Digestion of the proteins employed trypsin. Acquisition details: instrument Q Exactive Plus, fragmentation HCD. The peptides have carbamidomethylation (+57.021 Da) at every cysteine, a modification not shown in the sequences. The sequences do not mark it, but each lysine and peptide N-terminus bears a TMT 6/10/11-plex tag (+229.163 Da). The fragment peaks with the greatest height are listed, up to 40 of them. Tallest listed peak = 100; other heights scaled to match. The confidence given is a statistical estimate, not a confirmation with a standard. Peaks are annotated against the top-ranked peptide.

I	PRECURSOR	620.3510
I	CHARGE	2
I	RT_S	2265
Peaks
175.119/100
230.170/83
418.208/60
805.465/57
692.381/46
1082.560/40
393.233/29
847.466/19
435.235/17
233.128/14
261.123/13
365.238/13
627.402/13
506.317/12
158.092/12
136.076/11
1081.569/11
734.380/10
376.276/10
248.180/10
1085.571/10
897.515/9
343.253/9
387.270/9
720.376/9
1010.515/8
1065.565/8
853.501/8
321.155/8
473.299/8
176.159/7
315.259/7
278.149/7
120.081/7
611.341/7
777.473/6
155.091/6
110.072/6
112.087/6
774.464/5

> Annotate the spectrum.
  175.119 y1 +R
  435.235 y3 +PY
  734.380 y6 +DAL
  847.466 y7 +L
  393.233 b1 +Y
  506.317 b2 +L
  692.381 b4 +DA
  805.465 b5 +L
  158.092 y1-NH3
  321.155 y2-NH3
  418.208 y3-NH3
  365.238 a1
  777.473 a5
  611.341 precursor-H2O++
  233.128 int PY-CO
  261.123 int PY
  112.087 R-NH3 immonium
  136.076 Y immonium
  230.170 cleaved tag

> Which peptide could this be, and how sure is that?
YLDALPYR, probability 99%

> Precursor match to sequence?
The computed m/z is 620.3504; the error is therefore +1.0 ppm.

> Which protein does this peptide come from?
Transketolase (E8L03_20690, A0ABX6NNI3), residues 140 to 147; it is shared, with other genes numbering 1.

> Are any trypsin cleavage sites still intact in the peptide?
No.